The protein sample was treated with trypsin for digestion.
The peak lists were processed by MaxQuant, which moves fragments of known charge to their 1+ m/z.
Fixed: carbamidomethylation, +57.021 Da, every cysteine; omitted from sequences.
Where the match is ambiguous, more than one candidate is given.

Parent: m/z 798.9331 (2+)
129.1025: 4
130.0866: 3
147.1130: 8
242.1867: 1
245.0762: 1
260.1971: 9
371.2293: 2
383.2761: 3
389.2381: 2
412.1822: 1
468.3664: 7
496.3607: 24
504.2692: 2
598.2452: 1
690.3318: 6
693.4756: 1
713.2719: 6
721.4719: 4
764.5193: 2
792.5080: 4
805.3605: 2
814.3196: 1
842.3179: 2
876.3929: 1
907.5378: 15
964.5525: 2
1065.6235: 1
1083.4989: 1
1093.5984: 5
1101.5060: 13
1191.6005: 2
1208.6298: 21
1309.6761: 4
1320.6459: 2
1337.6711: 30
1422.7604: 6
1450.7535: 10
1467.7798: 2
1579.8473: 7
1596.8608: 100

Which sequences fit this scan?
- RLLIPQADGEDELK [confident]

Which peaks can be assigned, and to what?
147.1130 → y1
260.1971 → y2
389.2381 → y3
504.2692 → y4
690.3318 → y6
805.3605 → y7
876.3929 → y8
1101.5060 → y10
383.2761 → b3
496.3607 → b4
721.4719 → b6
792.5080 → b7
907.5378 → b8
964.5525 → b9
1093.5984 → b10
1208.6298 → b11
1337.6711 → b12
1450.7535 → b13
129.1025 → y1-H2O
130.0866 → y1-NH3
242.1867 → y2-H2O
371.2293 → y3-H2O
1083.4989 → y10-H2O
1309.6761 → y12-H2O
1422.7604 → y13-H2O
1191.6005 → b11-NH3
1320.6459 → b12-NH3
468.3664 → a4
693.4756 → a6
764.5193 → a7
1596.8608 → p
245.0762 → internal ED
412.1822 → internal PQAD
598.2452 → internal PQADGE

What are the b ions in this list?
b3, b4, b6, b7, b8, b9, b10, b11, b12 and b13.

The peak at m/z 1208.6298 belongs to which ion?
You are looking at b11 at m/z 1208.6298, which corresponds to the first 11 residues (RLLIPQADGED), charge 1+.